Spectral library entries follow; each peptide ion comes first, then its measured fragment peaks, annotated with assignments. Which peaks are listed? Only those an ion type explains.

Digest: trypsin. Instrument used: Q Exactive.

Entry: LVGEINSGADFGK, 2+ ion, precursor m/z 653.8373
102.055: 3 Imm-E, 120.081: 21 Imm-F, 129.102: 7 y1-H2O, 147.113: 7 y1, 157.097: 5 internal VG, 159.076: 4 internal GE-CO,
185.165: 100 a2, 186.124: 9 y2-H2O, 187.071: 11 internal GE, 204.134: 11 y2, 213.160: 31 b2, 228.134: 5 internal IN,
270.181: 12 b3, 286.140: 12 internal VGE, 300.156: 9 internal GEI, 351.203: 24 y3, 371.229: 7 a4, 399.224: 11 b4,
466.232: 13 y4, 537.268: 6 y5, 594.289: 15 y6, 681.320: 22 y7, 778.339: 8 y8-NH3, 795.362: 38 y8,
891.413: 3 y9-NH3, 908.447: 24 y9, 1037.484: 4 y10, 1076.493: 4 y11-H2O, 1077.497: 5 y11-H2O isotope, 1094.514: 59 y11,
1193.572: 4 y12
Estimated probability: 0.99

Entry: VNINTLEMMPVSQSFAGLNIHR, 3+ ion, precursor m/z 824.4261
104.053: 14 Imm-M, 120.081: 19 Imm-F, 169.134: 21 internal PV-CO, 175.119: 23 y1, 186.124: 9 a2, 197.093: 17 b2-NH3,
197.128: 14 internal PV, 200.140: 15 internal NI-CO, 214.119: 100 b2, 215.120: 8 b2 isotope, 216.098: 22 internal NT, 228.134: 16 internal NI,
243.134: 13 internal LE, 261.090: 11 internal EM, 284.161: 8 internal PVS, 311.172: 11 internal INT-H2O, 312.180: 17 y2, 327.202: 10 b3,
329.183: 10 internal INT, 344.183: 9 internal TLE, 374.175: 10 internal LEM, 412.221: 7 internal PVSQ, 458.227: 14 internal NTLE, 499.255: 5 internal PVSQS,
524.284: 5 b5-H2O, 539.305: 16 y4, 542.293: 5 b5, 615.325: 8 y11 2+, 652.389: 7 y5, 704.876: 7 y13-NH3 2+,
709.411: 39 y6, 713.385: 45 y13 2+, 778.906: 13 y14 2+, 780.448: 39 y7, 898.432: 5 b8-NH3, 915.454: 6 b8,
927.518: 28 y8, 1014.549: 42 y9, 1029.480: 5 b9-NH3, 1142.610: 17 y10, 1212.624: 5 y11-NH3, 1229.642: 46 y11,
1328.715: 7 y12, 1408.743: 6 y13-NH3, 1425.761: 87 y13, 1556.816: 9 y14
Estimated probability: 0.99